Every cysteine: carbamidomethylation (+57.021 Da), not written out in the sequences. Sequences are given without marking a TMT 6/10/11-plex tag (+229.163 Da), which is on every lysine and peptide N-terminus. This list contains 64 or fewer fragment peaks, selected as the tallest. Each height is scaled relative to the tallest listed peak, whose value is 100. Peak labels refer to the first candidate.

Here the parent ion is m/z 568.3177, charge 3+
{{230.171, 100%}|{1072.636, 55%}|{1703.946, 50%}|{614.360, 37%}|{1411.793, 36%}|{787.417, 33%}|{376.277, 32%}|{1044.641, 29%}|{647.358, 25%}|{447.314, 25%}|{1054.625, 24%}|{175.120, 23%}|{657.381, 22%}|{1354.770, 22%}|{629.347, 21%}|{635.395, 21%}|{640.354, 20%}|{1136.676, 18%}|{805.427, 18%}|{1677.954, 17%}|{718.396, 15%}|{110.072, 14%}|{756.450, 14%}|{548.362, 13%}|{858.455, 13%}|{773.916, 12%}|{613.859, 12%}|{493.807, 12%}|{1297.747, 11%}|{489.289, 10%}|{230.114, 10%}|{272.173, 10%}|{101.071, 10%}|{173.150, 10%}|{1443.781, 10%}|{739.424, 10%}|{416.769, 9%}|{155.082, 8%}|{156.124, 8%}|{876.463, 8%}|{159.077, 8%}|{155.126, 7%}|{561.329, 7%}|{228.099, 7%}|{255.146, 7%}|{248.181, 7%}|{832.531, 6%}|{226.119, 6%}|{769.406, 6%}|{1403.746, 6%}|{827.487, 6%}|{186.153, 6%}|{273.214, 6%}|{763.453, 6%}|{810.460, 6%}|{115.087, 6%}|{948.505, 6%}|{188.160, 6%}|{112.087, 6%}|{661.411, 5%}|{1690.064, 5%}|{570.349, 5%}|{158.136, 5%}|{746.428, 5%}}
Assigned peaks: 175.120 y1, 272.173 y2, 570.349 y5, 657.381 y6, 756.450 y7, 827.487 y8, 489.289 b3, 647.358 b5, 718.396 b6, 805.427 b7, 876.463 b8, 255.146 y2-NH3, 640.354 y6-NH3, 739.424 y7-NH3, 810.460 y8-NH3, 629.347 b5-H2O, 787.417 b7-H2O, 858.455 b8-H2O, 273.214 a1, 230.114 internal ASA, 112.087 R-NH3 immonium, 230.171 intact tag
Top candidate: ASTASASAAVSAARPR
Match confidence: secure
Chemical formula: C67[13C]4H124N23[15N]O24
Calculated mass: 1701.9325 Da
Precursor mass error: -0.7 ppm
From protein: Serine/threonine-protein kinase MARK2 (MARK2, Q7KZI7)
Protein positions: 513-528
Measured neutral mass: 1701.931 Da
Stretches of unproven order: A1-T3, A4-S5, A12-R14

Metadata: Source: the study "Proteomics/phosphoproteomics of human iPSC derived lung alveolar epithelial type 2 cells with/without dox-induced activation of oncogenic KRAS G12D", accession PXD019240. The biological source of the sample is Homo sapiens. Sample details: strain: iPSC line with NKX2-1 GFP and SFTPC tdTomato reporters; material: iPSC-derived alveolar epithelial type 2 cells; genotype: doxycycline-inducible KRAS G12D in AAVS1; extract: whole proteome; tmt mix: doxycycline vs vehicle. Proteins were subjected to digestion with trypsin. Spectrometer: Q Exactive HF-X. Where isotope peaks gave a fragment's charge, it was converted to its singly charged m/z.